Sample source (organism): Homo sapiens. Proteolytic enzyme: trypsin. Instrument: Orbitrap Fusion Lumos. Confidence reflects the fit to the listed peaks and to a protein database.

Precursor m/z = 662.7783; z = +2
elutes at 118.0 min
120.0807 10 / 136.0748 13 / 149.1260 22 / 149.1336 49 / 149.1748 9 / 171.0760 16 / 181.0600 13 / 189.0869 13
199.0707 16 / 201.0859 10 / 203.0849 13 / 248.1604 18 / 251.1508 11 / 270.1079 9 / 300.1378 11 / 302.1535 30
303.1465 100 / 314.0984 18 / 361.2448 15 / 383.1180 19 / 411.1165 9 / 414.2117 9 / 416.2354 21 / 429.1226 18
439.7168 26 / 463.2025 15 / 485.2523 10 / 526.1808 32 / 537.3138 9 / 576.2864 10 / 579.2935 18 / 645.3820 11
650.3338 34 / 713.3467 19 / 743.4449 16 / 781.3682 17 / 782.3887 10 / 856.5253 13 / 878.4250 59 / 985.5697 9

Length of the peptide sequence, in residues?
11 residues long.

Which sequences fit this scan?
ESDDPMAYIHF, 99%

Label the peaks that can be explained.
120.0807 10 imm. F / 136.0748 13 imm. Y / 149.1260 22 n/a / 149.1336 49 n/a / 149.1748 9 n/a / 171.0760 16 n/a / 181.0600 13 n/a / 189.0869 13 a2
199.0707 16 b2-H2O / 201.0859 10 n/a / 203.0849 13 int MA / 248.1604 18 n/a / 251.1508 11 int IH / 270.1079 9 n/a / 300.1378 11 int PMA / 302.1535 30 n/a
303.1465 100 y2 / 314.0984 18 b3-H2O / 361.2448 15 n/a / 383.1180 19 n/a / 411.1165 9 n/a / 414.2117 9 n/a / 416.2354 21 y3 / 429.1226 18 b4-H2O
439.7168 26 y7^2 / 463.2025 15 int PMAY / 485.2523 10 int AYIH / 526.1808 32 b5-H2O / 537.3138 9 n/a / 576.2864 10 int PMAYI / 579.2935 18 y4 / 645.3820 11 n/a
650.3338 34 y5 / 713.3467 19 int PMAYIH / 743.4449 16 n/a / 781.3682 17 y6 / 782.3887 10 n/a / 856.5253 13 n/a / 878.4250 59 y7 / 985.5697 9 n/a

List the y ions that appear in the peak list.
y2, y3, y4, y5, y6 and y7.

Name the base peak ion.
The ion y2 gives the peak at m/z 303.1465; it corresponds to the last 2 residues (HF), charge 1+.

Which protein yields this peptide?
Endoplasmin (HSP90B1, P14625), residues 365 to 375.

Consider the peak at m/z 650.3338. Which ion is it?
The signal at m/z 650.3338 corresponds to y5, namely the last 5 residues (AYIHF), charge 1+.